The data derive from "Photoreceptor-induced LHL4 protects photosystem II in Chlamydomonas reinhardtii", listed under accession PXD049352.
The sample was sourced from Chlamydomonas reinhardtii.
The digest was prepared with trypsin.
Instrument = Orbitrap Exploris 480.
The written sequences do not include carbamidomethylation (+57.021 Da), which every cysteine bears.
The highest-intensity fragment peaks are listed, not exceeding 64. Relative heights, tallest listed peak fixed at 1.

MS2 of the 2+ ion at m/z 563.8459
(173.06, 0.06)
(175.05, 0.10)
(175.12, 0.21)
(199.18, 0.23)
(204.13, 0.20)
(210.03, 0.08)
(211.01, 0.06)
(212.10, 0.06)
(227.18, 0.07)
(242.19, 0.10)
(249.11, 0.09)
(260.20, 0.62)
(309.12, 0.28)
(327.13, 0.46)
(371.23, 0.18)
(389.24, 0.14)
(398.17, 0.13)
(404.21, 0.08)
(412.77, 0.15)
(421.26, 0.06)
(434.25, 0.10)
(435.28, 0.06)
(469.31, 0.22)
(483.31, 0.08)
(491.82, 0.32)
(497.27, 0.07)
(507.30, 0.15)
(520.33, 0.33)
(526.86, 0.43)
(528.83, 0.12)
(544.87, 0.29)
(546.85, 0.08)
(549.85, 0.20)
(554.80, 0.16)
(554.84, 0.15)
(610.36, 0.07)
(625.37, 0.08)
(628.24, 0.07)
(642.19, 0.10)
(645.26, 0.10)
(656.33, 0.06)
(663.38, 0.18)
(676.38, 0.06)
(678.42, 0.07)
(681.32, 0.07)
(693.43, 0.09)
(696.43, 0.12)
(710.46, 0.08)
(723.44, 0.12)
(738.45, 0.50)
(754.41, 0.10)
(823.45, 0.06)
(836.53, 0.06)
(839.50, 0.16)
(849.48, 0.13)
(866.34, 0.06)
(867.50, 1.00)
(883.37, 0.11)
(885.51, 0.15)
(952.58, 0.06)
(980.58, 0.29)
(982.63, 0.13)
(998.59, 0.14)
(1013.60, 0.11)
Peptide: SGE(-18.01)LKLKEIK
Confidence: strong, 85%
Modifications: dehydration on E3; Chemical formula: C51H91N13O15; Calculated mass: 1125.6758 Da; Precursor error: +1.3 ppm; Matched intensity: 43%; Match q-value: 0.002; Precursor neutral mass: 1125.677 Da
Peaks accounted for:
y2-H2O: 242.19
y2: 260.20
y3-H2O: 371.23
y3: 389.24
b8^2+: 434.25
y8-NH3^2+: 483.31
y8^2+: 491.82
b5: 497.27
y9^2+: 520.33
parent-H2O^2+: 554.84
b6: 610.36
a7: 710.46
b7: 738.45
a8: 839.50
b8-H2O: 849.48
b8: 867.50
a9: 952.58
b9: 980.58
y8: 982.63